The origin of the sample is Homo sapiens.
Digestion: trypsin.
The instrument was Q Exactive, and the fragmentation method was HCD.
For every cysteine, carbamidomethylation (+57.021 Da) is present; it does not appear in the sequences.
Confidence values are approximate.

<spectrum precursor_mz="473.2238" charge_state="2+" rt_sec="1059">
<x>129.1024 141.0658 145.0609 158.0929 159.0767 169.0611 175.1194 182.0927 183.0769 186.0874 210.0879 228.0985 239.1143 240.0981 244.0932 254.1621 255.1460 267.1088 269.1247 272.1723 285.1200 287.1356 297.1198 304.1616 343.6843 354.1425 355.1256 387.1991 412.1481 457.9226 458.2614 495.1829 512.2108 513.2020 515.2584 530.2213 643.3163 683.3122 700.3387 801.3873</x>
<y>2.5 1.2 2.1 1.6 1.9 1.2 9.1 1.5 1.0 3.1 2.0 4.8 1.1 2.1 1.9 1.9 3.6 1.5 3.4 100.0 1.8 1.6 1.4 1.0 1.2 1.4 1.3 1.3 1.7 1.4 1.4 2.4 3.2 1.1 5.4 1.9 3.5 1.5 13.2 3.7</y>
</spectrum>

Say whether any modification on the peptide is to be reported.
No modification to report.

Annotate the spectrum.
y_1 +R (175.12), y_2 +P (272.17), y_3 +D (387.20), y_4 +Q (515.26), y_5 +Q (643.32), y_6 +G (700.34), y_7 +T (801.39), b_2 +GS (145.06), y_1-NH3 (158.09), y_2-H2O (254.16), y_2-NH3 (255.15), y_6-NH3 (683.31), b_3-H2O (228.10), b_4-H2O (285.12), internal TG-H2O (141.07), internal TG (159.08), internal GQ (186.09), internal QD (244.09), internal TGQ-H2O (269.12), internal TGQ (287.14)

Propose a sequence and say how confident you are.
GSTGQQDPR
Assignment confidence: confident
Also possible: none